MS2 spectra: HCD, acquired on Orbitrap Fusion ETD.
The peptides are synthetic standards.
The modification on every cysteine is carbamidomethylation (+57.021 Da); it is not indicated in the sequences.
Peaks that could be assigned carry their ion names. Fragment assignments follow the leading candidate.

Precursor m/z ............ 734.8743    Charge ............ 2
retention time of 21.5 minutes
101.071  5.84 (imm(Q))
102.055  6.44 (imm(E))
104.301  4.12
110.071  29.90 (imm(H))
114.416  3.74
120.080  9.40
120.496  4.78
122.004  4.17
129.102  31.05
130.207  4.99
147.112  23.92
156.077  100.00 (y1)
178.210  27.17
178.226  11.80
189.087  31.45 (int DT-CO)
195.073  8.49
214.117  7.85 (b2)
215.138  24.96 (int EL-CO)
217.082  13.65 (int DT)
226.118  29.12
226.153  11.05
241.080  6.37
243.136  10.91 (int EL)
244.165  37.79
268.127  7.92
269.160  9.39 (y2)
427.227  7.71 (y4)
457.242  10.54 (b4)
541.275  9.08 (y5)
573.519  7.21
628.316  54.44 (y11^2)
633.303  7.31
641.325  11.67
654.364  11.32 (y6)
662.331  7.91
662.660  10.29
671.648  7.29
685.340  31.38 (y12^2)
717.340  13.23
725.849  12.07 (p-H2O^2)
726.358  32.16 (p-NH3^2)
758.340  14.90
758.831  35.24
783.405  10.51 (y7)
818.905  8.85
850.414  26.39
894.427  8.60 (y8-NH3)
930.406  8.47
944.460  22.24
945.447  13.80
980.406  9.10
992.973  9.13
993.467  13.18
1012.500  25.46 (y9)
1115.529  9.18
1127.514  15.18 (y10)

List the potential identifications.
VNKDTQELNSALH
Estimated probability: 99%
Runners-up: none

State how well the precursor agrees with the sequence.
+1.5 ppm, based on a calculated m/z of 734.8732.